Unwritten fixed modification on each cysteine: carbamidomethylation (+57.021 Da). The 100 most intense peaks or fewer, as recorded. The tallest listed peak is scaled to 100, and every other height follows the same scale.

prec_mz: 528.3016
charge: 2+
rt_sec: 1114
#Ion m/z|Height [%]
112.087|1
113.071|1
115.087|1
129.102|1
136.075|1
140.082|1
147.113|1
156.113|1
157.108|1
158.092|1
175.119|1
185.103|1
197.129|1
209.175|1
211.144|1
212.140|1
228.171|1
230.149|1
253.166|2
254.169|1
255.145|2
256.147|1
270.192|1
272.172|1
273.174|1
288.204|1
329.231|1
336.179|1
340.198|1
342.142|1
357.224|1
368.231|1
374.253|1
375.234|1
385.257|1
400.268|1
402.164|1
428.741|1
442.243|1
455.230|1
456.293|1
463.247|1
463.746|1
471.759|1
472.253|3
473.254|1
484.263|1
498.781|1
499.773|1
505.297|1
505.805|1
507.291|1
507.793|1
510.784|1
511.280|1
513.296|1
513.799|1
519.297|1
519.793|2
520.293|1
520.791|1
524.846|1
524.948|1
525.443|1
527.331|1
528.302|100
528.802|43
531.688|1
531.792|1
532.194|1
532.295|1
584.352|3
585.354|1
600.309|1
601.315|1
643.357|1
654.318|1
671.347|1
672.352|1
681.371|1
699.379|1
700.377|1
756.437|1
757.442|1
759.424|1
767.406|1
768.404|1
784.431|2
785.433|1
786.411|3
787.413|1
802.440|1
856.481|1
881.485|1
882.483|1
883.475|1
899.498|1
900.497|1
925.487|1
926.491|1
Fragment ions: y1 +R = 175.12, y2 +P = 272.17, y3 +I = 385.26, y4 +A = 456.29, y6 +GA = 584.35, y7 +D = 699.38, y8 +S = 786.41, y9++ +R = 471.76, b2 +LR = 270.19, b3 +S = 357.22, b4 +D = 472.25, b6 +GA = 600.31, b7 +A = 671.35, b7++ = 336.18, b8 +I = 784.43, b9 +P = 881.49, y1-H2O = 157.11, y1-NH3 = 158.09, y2-NH3 = 255.15, y3-NH3 = 368.23, y7-H2O = 681.37, y8-H2O = 768.40, y9-NH3 = 925.49, y9-NH3++ = 463.25, b2-NH3 = 253.17, b3-NH3 = 340.20, b4-NH3 = 455.23, b7-NH3 = 654.32, b8-NH3 = 767.41, a3 = 329.23, a7 = 643.36, a8 = 756.44, parent-H2O++ = 519.30, parent-NH3++ = 519.79, parent++ = 528.30, internal IP = 211.14, Imm-R-NH3 = 112.09, b2-NH3 isotope = 254.17, y2-NH3 isotope = 256.15, y2 isotope = 273.17, y9-NH3++ isotope = 463.75, b4 isotope = 473.25, parent-NH3++ isotope = 520.29, parent-NH3++ 2nd isotope = 520.79, parent++ isotope = 528.80, y6 isotope = 585.35, b6 isotope = 601.32, b7 isotope = 672.35, y7 isotope = 700.38, a8 isotope = 757.44, b8 isotope = 785.43, y8 isotope = 787.41, b9 isotope = 882.48, y9-NH3 isotope = 926.49
Sequence: LRSDGAAIPR
Probability correct: 0.99
Modifications: none | Chemical formula: C44H78N16O14 | Monoisotopic mass: 1054.5883 Da | Error: +0.3 ppm | Intensity explained: 96% | Cleavages seen: 8 of 9 | Neutral mass: 1054.589 Da | Residues whose order the peaks leave open: G5-A6

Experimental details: Experimental condition: run type: standard. Fragmented using HCD. These are synthetic peptides, not a digest.